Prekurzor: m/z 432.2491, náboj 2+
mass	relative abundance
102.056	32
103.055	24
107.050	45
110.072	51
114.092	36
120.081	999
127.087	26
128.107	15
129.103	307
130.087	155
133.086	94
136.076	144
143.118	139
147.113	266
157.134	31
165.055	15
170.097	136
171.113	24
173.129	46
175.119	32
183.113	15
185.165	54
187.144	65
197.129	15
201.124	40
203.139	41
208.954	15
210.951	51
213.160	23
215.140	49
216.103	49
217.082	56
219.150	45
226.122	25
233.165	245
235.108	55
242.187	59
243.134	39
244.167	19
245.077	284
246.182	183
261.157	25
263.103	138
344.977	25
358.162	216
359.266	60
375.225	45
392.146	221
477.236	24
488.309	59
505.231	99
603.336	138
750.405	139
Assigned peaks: y1 +K = 147.11, y2 +V = 246.18, y3 +L = 359.27, y4 +E = 488.31, y5 +D = 603.34, y6 +F = 750.41, b2 +LF = 261.16, b4 +DE = 505.23, y1-H2O = 129.10, y1-NH3 = 130.09, a2 = 233.17, a4 = 477.24, internal LV-CO = 185.17, internal LV = 213.16, internal EL-CO = 215.14, internal DE-CO = 217.08, internal FD-CO = 235.11, internal EL = 243.13, internal DE = 245.08, internal FD = 263.10, internal DEL = 358.16, internal FDE = 392.15, imm(E) = 102.06, imm(F) = 120.08
Candidate: LFDELVK
Confidence in the match: firm, 99%
Theoretical neutral mass: 862.4800 Da
Error: +4.2 ppm
Bonds covered: 6 of 6
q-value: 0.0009
Termini: one end was not made by the enzyme

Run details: This one is from Equus caballus. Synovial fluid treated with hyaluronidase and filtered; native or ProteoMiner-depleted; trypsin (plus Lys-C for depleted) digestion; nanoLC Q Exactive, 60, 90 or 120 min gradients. Recorded for this sample: material: synovial fluid; extract: ProteoMiner depleted. The peptides result from digestion with trypsin. MS/MS acquired on Q Exactive.